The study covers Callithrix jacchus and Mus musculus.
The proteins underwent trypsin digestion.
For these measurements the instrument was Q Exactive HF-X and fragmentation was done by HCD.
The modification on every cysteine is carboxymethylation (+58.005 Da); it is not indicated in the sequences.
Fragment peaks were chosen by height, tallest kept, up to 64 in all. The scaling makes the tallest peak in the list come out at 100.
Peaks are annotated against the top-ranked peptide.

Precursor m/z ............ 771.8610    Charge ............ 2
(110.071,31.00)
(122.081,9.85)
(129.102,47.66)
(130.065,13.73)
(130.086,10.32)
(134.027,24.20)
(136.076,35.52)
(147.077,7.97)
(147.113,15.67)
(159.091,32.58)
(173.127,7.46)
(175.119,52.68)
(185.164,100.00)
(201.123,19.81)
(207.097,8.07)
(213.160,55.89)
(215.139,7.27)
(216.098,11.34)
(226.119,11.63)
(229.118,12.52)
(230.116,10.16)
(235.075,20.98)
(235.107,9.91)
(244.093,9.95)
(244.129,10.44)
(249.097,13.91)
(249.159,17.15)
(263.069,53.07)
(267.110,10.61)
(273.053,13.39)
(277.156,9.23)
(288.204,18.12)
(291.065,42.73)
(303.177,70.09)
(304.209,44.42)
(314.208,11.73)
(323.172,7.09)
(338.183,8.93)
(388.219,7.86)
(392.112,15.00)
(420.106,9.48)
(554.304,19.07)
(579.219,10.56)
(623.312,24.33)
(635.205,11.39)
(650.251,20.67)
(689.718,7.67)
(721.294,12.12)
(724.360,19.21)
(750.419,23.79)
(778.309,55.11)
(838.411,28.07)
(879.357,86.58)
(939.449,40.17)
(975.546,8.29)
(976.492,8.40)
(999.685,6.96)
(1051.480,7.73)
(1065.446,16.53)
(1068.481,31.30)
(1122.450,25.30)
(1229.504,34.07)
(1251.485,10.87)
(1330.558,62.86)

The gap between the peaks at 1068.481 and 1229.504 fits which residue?
The peaks are 161.023 apart, matching cysteine (C) with carboxymethylation with residue mass 161.015.

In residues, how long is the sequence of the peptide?
13 residues long.

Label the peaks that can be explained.
y_1 +R (175.119), y_2 +Y (338.183), y_5 +GEV (623.312), y_6 +T (724.360), y_7 +N (838.411), y_8 +T (939.449), y_9 +E (1068.481), y_10 +C (1229.504), y_11 +T (1330.558), b_2 +IV (213.160), b_3 +T (314.208), y_9-NH3 (1051.480), a_2 (185.164), int TCE (392.112), imm(Y) (136.076)

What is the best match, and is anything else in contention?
{"IVTCETNTGEVYR": "very strong, 99%"}

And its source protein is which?
Small nuclear ribonucleoprotein Sm D3 (Snrpd3, P62320, Mus musculus), residues 17 to 29.

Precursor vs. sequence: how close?
The expected m/z is 771.8589, making the error +2.8 ppm.